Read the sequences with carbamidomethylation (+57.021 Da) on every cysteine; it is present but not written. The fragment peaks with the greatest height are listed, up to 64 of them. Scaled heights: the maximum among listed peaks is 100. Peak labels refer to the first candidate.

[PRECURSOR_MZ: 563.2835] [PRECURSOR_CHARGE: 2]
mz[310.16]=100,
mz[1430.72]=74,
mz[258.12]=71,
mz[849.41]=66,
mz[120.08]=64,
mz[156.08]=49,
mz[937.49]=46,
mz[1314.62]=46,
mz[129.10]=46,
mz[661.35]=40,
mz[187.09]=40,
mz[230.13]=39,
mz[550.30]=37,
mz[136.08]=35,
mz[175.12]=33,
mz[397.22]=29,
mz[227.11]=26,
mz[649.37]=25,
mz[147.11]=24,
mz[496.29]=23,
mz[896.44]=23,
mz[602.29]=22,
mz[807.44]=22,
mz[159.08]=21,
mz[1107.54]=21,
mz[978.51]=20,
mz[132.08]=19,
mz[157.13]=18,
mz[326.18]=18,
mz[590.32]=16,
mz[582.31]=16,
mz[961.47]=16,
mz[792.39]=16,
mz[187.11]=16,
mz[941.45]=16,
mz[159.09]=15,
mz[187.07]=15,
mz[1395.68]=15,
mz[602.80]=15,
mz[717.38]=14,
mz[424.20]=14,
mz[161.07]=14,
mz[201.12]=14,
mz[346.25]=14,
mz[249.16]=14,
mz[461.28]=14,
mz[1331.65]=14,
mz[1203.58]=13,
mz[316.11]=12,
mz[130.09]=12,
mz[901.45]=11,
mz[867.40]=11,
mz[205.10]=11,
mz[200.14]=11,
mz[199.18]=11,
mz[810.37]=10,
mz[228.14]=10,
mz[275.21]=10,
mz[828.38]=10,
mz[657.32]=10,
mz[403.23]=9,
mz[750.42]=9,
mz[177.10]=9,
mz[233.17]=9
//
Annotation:
m/z 120.08: F immonium
m/z 175.12: y1
m/z 177.10: a2
m/z 187.09: b2-H2O
m/z 205.10: b2
m/z 403.23: y3
m/z 550.30: y4
m/z 649.37: y5
m/z 750.42: y6
m/z 807.44: y7
m/z 961.47: y9-NH3
m/z 978.51: y9
Assignment: FGNGTVFVER [high, 99%]
PTMs: none
Molecular formula: C51H76N14O15
Calculated mass: 1124.5615 Da
Error: -8.0 ppm
Intensity explained: 19%
Bond coverage: 8 of 9
Source protein: Pyruvate carboxylase (SMACR_05967, A0A8S8ZUM7)
Protein's organism: Sordaria macrospora

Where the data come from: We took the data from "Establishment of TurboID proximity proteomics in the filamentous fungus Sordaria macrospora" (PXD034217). Source species: Sordaria macrospora. The sample: material: mycelium; medium: Sordaria Westergaard's medium with 50 nM biotin and 40 mg/L arginine; time: 4 days growth; treatment: biotin boost 10 µM, 30 min; extract: biotin affinity purification (Strep-Tactin). The digestion used trypsin. MS instrument: Q Exactive HF. Multiply charged fragments may be listed at their singly charged m/z, since the data were charge-deconvoluted.